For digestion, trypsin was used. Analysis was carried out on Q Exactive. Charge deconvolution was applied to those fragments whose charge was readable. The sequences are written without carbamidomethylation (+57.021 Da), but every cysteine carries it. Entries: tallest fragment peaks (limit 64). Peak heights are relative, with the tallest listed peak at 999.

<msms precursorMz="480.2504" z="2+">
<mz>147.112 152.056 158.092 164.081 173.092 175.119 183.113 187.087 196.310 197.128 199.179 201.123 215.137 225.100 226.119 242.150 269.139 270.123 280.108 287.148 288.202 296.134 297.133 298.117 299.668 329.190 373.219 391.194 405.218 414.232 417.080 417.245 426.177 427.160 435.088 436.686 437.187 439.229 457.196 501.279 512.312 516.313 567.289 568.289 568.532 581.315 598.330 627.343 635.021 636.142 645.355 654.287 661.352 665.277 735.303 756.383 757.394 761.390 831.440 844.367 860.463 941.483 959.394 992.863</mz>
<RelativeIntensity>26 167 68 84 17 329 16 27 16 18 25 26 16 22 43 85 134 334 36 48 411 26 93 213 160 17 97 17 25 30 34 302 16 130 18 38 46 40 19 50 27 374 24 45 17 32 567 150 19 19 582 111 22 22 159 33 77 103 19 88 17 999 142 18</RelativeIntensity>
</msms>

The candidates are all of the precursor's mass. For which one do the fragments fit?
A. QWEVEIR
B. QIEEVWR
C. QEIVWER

A = QWEVEIR. Totals of matched b and y ions: 6 for A, 3 for B and 2 for C.

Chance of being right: 99%
Peak annotations: 158.092: y1-17; 175.119: y1; 287.148: a2; 288.202: y2; 297.133: b2-18; 298.117: b2-17; 417.245: y3; 426.177: b3-18; 427.160: b3-17; 516.313: y4; 627.343: y5-18; 645.355: y5; 654.287: b5-18; 831.440: y6